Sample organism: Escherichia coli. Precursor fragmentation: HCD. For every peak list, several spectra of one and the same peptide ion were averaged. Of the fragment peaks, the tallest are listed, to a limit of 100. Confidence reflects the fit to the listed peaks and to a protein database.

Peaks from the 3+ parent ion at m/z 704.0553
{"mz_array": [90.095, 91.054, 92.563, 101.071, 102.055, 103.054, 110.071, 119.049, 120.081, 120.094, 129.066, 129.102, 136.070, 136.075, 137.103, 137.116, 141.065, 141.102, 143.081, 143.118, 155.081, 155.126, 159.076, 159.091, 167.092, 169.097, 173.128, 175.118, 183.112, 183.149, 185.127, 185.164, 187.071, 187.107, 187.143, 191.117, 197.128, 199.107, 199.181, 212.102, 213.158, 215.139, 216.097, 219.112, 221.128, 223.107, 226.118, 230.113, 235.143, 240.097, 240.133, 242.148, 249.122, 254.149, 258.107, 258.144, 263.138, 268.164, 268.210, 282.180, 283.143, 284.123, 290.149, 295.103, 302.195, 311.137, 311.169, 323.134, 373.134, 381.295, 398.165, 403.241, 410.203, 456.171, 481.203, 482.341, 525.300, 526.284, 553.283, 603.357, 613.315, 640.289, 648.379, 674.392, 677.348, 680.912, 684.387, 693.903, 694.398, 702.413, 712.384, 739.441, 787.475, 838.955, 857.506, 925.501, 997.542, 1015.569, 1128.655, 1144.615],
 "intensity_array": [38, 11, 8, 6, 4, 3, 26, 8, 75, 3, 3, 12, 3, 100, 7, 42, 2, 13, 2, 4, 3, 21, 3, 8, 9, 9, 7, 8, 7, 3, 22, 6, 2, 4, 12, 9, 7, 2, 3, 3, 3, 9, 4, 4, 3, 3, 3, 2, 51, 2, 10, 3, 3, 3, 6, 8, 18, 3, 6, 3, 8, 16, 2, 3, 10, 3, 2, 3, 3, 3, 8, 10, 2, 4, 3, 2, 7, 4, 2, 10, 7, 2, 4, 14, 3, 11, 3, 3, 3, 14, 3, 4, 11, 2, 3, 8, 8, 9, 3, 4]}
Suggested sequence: FK[Label:13C(6)15N(2)]GNASVLPADNTLATVTFK[Label:13C(6)15N(2)]
How sure: high
PTMs: a heavy SILAC label on K2 and a heavy SILAC label on K20; Chemical formula: C83[13C]12H152N20[15N]4O29; Intensity explained: 24%; Bonds covered: 9 of 19; Protein: Uncharacterized protein YdjY (ydjY, P76220); Order not shown by the fragments: F1-A5, L8-T13, T16-V17
Ions assigned: 120.081 is F immonium | 137.116 is y1-H2O | 155.126 is y1 | 302.195 is y2 | 403.241 is y3 | 526.284 is b5 | 603.357 is y5 | 613.315 is b6 | 674.392 is y6 | 684.387 is a7 | 712.384 is b7 | 787.475 is y7